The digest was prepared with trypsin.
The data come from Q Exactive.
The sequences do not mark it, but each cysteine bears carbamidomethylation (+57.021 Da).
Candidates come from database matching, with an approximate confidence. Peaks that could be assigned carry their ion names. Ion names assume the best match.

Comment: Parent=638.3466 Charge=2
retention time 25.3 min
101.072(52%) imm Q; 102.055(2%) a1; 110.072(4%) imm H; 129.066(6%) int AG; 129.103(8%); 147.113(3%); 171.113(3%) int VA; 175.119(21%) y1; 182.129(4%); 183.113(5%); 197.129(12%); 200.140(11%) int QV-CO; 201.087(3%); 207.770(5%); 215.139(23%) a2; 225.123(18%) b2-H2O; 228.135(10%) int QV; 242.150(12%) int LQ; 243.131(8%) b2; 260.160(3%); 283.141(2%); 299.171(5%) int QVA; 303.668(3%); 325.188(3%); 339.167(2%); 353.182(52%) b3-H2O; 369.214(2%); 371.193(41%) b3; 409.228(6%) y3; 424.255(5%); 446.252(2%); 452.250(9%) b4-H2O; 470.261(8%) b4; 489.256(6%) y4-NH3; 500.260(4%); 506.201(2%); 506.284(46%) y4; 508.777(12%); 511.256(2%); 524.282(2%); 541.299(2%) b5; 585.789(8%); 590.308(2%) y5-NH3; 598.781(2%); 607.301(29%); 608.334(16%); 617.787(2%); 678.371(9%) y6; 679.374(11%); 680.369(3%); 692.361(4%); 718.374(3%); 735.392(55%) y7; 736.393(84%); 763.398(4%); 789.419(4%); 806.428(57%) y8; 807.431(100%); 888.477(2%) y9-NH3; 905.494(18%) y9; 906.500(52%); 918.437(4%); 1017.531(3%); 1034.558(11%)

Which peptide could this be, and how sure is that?
ELQVAGATPPHR (99%)